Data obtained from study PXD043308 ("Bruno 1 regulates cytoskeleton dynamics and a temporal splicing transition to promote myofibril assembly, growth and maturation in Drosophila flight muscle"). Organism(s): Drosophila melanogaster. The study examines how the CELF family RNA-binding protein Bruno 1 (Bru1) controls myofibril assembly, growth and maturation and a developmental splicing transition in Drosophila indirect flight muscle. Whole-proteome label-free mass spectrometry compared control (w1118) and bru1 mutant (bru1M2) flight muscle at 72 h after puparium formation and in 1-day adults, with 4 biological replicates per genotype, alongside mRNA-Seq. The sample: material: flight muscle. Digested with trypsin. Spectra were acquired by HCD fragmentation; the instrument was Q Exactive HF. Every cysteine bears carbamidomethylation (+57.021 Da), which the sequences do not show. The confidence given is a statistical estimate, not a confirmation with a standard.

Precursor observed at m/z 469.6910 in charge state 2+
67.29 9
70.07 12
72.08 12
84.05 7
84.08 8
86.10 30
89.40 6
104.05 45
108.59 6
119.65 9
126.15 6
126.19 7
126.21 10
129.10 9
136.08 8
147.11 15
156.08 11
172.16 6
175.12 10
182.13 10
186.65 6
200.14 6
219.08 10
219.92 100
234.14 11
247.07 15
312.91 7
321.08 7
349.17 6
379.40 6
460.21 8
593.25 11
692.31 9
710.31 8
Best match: MDVDEDSK (0.99)
Molecular formula: C36H59N9O18S; Precursor mass error: -2.6 ppm; Matched intensity: 37%; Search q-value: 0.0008; Taxon: Drosophila melanogaster; Residues the ladder does not order: M1-D2, D4-E5
Annotation:
- 72.08: imm(V)
- 84.05: imm(E-18)
- 84.08: imm(K-17)
- 104.05: imm(M)
- 129.10: y1-18
- 147.11: y1
- 219.08: a2
- 234.14: y2
- 247.07: b2
- 349.17: y3
- 460.21: y4-18
- 593.25: y5
- 692.31: y6